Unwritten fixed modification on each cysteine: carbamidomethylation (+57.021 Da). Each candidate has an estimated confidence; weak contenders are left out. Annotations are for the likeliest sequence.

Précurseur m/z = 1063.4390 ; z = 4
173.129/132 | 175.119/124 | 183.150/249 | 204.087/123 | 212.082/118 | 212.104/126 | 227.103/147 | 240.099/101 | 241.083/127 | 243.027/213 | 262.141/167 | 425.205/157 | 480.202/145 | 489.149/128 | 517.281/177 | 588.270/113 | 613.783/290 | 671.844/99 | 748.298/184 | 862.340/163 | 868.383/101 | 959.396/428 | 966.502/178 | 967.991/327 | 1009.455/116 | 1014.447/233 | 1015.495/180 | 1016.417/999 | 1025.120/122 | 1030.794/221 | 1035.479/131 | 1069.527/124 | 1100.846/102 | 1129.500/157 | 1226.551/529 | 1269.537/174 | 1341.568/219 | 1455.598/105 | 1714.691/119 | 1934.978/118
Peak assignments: none made
Call: no reliable match

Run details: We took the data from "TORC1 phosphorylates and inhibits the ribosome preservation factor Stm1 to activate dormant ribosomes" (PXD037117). The study covers Saccharomyces cerevisiae and Homo sapiens. The measurements were made on Orbitrap Fusion Lumos.